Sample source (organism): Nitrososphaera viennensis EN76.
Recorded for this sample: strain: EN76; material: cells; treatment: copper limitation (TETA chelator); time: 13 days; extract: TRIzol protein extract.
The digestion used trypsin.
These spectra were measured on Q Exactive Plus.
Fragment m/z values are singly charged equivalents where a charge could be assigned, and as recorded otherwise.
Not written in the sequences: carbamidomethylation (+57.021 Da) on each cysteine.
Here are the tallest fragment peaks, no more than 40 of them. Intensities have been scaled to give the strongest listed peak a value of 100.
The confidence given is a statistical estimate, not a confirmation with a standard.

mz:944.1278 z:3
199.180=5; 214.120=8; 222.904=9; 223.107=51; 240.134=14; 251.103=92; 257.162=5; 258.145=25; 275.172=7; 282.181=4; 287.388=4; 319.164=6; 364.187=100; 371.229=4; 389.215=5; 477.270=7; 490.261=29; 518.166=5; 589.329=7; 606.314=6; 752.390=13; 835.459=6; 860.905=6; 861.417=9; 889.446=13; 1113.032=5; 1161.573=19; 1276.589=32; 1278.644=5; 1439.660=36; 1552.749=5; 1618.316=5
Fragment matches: y2 = 275.172, y3 = 389.215, y4 = 490.261, y5 = 589.329, y6 = 752.390, y7 = 889.446, y10 = 1161.573, y11 = 1276.589, y12 = 1439.660, y13 = 1552.749, y15^2 = 860.905, y20^2 = 1113.032, b2 = 251.103, b3 = 364.187, b4 = 477.270, b5 = 606.314, b7 = 835.459, b12 = 1278.644, y2-18 = 257.162, y2-17 = 258.145, a2 = 223.107, int(PAI) = 282.181, int(IEK) = 371.229
Sequence: SYIIEKTGMSPAIYDNGTHYVTNQK
Chance of being right: 99%
Alternative assignments: none
PTMs: none
Chemical formula: C125H192N32O41S
Calculated mass: 2829.3643 Da
Explained intensity: 88%
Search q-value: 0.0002
Organism: Nitrososphaera viennensis
Neutral mass: 2829.362 Da
Order not shown by the fragments: S1-Y2, K6-T7, G8-S10, P11-A12, N16-T18, Q24-K25